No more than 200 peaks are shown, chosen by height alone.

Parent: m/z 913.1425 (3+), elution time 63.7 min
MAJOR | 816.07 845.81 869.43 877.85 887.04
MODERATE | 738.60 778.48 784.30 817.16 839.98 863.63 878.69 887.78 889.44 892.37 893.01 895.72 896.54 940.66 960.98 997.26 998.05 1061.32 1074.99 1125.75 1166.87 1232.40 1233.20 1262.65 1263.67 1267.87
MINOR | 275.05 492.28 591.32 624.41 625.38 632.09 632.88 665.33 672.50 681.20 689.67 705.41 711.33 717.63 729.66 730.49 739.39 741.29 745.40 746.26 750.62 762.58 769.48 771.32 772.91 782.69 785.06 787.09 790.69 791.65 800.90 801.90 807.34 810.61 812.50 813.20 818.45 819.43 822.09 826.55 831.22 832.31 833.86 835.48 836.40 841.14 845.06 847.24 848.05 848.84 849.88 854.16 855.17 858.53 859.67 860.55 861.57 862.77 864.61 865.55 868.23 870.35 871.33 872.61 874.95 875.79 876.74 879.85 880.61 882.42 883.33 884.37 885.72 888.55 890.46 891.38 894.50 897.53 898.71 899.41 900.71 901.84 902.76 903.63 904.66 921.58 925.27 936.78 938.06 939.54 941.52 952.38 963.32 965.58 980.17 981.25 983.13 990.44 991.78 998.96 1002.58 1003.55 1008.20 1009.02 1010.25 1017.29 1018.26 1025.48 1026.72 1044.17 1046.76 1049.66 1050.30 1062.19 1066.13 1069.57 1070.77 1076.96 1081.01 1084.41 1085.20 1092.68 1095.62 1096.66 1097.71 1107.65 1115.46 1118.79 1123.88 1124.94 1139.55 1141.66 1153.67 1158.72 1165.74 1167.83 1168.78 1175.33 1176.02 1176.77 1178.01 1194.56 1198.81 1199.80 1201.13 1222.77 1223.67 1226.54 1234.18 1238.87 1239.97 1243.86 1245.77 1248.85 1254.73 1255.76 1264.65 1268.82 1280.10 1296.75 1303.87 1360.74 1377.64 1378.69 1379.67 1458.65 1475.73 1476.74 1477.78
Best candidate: (+43.01)-HAVGPRPQTFLLDPYIALNVDDSR
Posterior probability: 0.75
Next best: nothing close
Neutral mass: 2736.406 Da
Labelled peaks: 492.28 is y(4), 591.32 is y(5), 632.09 is y(11)++, 705.41 is y(6), 729.66 is b(13)-H2O++, 738.60 is b(13)++, 818.45 is y(7), 819.43 is y(7) 13C, 869.43 is b(8)-NH3, 870.35 is b(8)-NH3 13C, 889.44 is y(8), 890.46 is y(8) 13C, 960.98 is b(17)++, 1002.58 is y(9), 1003.55 is y(9) 13C, 1017.29 is b(18)++, 1262.65 is y(11), 1263.67 is y(11) 13C, 1360.74 is b(12), 1377.64 is y(12), 1475.73 is b(13), 1476.74 is b(13) 13C

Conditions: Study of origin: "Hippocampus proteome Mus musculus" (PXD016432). Sample from Mus musculus. The enzyme used for digestion was trypsin. Peptides were fragmented with CID and the spectra were recorded on Orbitrap Fusion ETD. Fragment tolerance: 0.5 m/z.